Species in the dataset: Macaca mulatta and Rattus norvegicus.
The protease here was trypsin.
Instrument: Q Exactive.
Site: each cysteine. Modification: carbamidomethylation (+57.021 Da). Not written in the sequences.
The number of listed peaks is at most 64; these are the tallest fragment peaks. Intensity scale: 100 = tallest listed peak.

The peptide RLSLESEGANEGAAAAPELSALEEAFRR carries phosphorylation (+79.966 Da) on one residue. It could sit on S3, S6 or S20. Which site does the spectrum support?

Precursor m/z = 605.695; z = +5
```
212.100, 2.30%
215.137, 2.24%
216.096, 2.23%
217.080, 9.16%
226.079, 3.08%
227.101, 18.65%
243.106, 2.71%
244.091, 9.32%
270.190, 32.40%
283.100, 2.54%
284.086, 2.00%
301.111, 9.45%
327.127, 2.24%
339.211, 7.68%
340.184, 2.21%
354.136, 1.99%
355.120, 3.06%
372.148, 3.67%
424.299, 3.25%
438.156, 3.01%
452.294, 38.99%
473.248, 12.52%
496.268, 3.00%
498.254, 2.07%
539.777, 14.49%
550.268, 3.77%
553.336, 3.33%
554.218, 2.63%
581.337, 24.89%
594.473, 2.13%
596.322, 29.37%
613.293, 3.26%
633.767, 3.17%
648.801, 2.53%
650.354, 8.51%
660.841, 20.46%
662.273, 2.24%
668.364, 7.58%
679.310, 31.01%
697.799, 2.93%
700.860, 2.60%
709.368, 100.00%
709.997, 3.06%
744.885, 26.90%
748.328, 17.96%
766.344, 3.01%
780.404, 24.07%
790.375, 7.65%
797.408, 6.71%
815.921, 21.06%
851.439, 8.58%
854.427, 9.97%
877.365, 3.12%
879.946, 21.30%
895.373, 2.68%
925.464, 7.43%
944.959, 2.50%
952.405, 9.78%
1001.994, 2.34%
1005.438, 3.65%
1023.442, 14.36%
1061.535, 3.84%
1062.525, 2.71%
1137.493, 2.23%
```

S3, not S6, is consistent with b4 at 550.268 and b5 at 679.310. The assignment to S3 agrees with y10++ at 596.322, b5 at 679.310 and y12++ at 709.368, while the assignment to S20 does not. The position is S3, as in RLS(+79.97)LESEGANEGAAAAPELSALEEAFRR.

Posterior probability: 0.99
Annotated peaks: 216.10 (internal NE-CO), 217.08 (internal ES), 226.08 (internal NE-H2O), 227.10 (internal PE), 243.11 (internal GAN), 244.09 (internal NE), 270.19 (b2), 283.10 (internal NEG-H2O), 301.11 (internal NEG), 339.21 (b3-H3PO4), 340.18 (internal PEL), 372.15 (internal EGAN), 452.29 (b4-H3PO4), 473.25 (y12+++), 496.27 (y8++), 498.25 (internal PELSA), 539.78 (y9++), 550.27 (b4), 581.34 (b5-H3PO4), 596.32 (y10++), 613.29 (b12-H3PO4++), 633.77 (b11++), 648.80 (b13-H3PO4++), 660.84 (y11++), 662.27 (b12++), 668.36 (b6-H3PO4), 679.31 (b5), 697.80 (b13++), 700.86 (y12-NH3++), 709.37 (y12++), 744.89 (y13++), 748.33 (b6-H2O), 766.34 (b6), 780.40 (y14++), 790.38 (y6-NH3), 797.41 (b7-H3PO4), 815.92 (y15++), 851.44 (y16++), 854.43 (b8-H3PO4), 877.37 (b7-H2O), 879.95 (y17++), 895.37 (b7), 925.46 (b9-H3PO4), 952.41 (b8), 1005.44 (b9-H2O), 1023.44 (b9), 1061.54 (y9-NH3), 1137.49 (b10)